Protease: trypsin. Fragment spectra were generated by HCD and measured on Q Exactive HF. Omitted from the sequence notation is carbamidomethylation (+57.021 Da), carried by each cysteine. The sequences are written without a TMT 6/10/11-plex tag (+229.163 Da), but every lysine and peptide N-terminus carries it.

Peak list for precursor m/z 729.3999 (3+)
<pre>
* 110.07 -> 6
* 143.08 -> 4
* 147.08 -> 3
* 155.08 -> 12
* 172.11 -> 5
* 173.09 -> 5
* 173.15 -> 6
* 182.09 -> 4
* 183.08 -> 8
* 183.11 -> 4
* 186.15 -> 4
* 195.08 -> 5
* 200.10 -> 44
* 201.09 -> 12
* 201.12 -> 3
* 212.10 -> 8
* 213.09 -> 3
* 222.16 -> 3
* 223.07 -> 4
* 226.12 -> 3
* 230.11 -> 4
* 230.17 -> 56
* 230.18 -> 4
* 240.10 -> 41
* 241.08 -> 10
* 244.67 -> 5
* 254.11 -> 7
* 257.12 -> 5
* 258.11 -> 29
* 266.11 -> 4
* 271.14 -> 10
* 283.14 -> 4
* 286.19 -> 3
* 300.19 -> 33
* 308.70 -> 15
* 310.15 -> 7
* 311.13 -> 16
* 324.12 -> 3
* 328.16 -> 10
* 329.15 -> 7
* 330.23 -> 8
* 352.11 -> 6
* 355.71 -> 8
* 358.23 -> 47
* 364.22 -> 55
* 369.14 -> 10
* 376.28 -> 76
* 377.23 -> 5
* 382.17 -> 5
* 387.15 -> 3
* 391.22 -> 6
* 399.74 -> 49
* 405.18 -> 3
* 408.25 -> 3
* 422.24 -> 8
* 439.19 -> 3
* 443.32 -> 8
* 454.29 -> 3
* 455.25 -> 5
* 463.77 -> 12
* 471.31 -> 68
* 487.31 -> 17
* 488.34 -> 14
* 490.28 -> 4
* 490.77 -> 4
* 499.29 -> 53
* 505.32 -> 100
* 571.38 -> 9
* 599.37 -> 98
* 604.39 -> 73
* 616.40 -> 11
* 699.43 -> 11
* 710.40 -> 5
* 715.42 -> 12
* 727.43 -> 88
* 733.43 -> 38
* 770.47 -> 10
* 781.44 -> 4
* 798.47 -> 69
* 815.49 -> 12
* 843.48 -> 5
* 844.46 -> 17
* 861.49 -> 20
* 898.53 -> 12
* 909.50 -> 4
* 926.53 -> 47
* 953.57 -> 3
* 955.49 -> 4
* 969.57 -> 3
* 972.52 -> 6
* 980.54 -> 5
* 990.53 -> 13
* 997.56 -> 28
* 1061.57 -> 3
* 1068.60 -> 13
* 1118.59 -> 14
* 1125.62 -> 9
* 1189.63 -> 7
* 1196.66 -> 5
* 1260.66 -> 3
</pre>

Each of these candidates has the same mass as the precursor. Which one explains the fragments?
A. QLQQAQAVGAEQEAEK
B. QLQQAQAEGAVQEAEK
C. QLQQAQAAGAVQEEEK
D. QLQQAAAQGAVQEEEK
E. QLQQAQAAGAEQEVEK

Choose E, QLQQAQAAGAEQEVEK. Count of matched b and y ions: 11 for A, 11 for B, 17 for C, 13 for D and 20 for E.

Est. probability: 0.99
Ions assigned:
143.08	internal-AA
172.11	internal-QA-CO
173.09	internal-AE-CO
183.08	internal-AE-H2O
200.10	internal-QA
201.09	internal-AE
230.11	internal-EQ-CO
230.17	tag ion
240.10	internal-EQ-H2O
257.12	internal-QQ
258.11	internal-EQ
271.14	internal-AQA
311.13	internal-AEQ-H2O
328.16	internal-QQA
329.15	internal-AEQ
330.23	a1+
358.23	b1+
369.14	internal-EQE-H2O
376.28	y1+
387.15	internal-EQE
422.24	y5-H2O++
443.32	a2+
454.29	b2-NH3+
471.31	b2+
487.31	y2-H2O+
505.32	y2+
571.38	a3+
599.37	b3+
604.39	y3+
699.43	a4+
710.40	b4-NH3+
715.42	y4-H2O+
727.43	b4+
733.43	y4+
770.47	a5+
781.44	b5-NH3+
798.47	b5+
843.48	y5-H2O+
844.46	y5-NH3+
861.49	y5+
898.53	a6+
909.50	b6-NH3+
926.53	b6+
969.57	a7+
972.52	y6-H2O+
980.54	b7-NH3+
990.53	y6+
997.56	b7+
1061.57	y7+
1068.60	b8+
1118.59	y8+
1125.62	b9+
1189.63	y9+
1196.66	b10+
1260.66	y10+